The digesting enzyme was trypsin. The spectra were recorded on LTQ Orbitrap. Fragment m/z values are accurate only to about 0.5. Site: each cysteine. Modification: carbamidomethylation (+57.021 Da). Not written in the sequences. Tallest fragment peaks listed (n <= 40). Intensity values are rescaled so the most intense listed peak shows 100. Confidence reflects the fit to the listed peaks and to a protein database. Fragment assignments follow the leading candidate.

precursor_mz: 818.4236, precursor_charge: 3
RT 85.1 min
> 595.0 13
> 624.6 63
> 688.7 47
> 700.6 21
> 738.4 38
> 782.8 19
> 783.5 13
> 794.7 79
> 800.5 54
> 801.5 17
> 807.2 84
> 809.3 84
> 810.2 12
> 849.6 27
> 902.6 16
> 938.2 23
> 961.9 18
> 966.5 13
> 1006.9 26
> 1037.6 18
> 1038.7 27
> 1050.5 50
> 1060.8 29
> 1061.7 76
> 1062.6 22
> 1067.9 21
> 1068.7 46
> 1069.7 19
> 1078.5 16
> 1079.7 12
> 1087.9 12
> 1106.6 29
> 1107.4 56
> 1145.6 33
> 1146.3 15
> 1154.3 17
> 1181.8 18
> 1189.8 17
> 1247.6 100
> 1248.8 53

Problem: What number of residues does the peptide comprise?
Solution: A total of 22 residues.

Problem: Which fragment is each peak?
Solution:
y8: 966.5
y9 +A: 1037.6
y11 +PL: 1247.6
y11^2+: 624.6
y12^2+ +K: 688.7
y14^2+ +LV: 794.7
y16^2+ +TD: 902.6
y17^2+ +A: 938.2
y18^2+ +H: 1006.9
y19^2+ +S: 1050.5
y20^2+ +L: 1106.6
b10: 1078.5
b15^2+: 809.3
b11-H2O^2+: 595.0
b21^2+ or y21-H2O^2+: 1154.3
y11 isotope: 1248.8

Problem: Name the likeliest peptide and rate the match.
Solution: QILSHATDLVKPLAEESMEVDK
ID confidence: 99%

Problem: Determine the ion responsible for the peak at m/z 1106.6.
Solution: The m/z 1106.6 peak is y20^2+, meaning the last 20 residues (LSHATDLVKPLAEESMEVDK), charge 2+.